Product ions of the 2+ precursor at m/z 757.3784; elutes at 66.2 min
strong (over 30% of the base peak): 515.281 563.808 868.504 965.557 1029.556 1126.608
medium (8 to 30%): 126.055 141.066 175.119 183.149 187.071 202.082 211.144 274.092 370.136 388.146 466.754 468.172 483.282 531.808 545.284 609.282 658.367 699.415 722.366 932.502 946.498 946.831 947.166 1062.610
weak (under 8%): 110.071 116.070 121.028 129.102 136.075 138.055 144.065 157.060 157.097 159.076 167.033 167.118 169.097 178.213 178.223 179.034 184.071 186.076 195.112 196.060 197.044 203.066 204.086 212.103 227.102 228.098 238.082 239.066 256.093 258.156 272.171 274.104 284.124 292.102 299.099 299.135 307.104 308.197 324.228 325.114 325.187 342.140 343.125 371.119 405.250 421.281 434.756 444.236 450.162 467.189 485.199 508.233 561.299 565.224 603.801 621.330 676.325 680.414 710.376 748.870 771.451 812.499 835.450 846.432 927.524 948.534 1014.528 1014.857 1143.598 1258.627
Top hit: ADSNPPPLLTWM[+15.9949]R
Estimated confidence: 90%
Not ruled out: ADSNPPPLLTW[+15.9949]MR - 5%
Localization is not certain.
Molecular formula: C67H104N18O20S; Bonds covered: 10 of 12; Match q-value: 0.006; Precursor neutral mass: 1512.742 Da; Cleavage: one end was not made by the enzyme
Assignments (first sequence): y9(2+) at 563.81 | y8 at 1029.56 | y8-64 at 965.56 | y8(2+) at 515.28 | y7-64 at 868.50 | y9 at 1126.61 | y9-64 at 1062.61 | y7 at 932.50 | y4 at 609.28 | b2 at 187.07 | y5 at 722.37 | y1 at 175.12 | y8-64(2+) at 483.28 | b4-18 at 370.14 | int(PL) at 211.14 | y9-64(2+) at 531.81 | y5-64 at 658.37 | int(PL-28) at 183.15 | b4 at 388.15 | y4-64 at 545.28 | y7(2+) at 466.75 | b5-17 at 468.17 | int(SN) at 202.08 | b3-18 at 256.09 | b5 at 485.20 | int(PP) at 195.11 | a2 at 159.08 | int(PPL) at 308.20 | y6-64 at 771.45 | int(PPLL) at 421.28 | b4-17 at 371.12 | y3 at 508.23 | int(PP-28) at 167.12 | y3-64 at 444.24 | y6 at 835.45 | y7-64(2+) at 434.76 | int(PLL) at 324.23 | int(PPPL) at 405.25 | int(SN-18) at 184.07 | b5-18 at 467.19 | int(SNP) at 299.14 | p-17(2+) at 748.87 | b3 at 274.10 | int(NP) at 212.10 | int(DS) at 203.07 | b6-17 at 565.22 | y2-64 at 258.16

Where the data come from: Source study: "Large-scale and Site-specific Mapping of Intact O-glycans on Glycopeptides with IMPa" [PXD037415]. Organisms in this study: Homo sapiens and Mus musculus. Protease used: trypsin. Peptides were fragmented with HCD and the spectra were recorded on Orbitrap Fusion Lumos.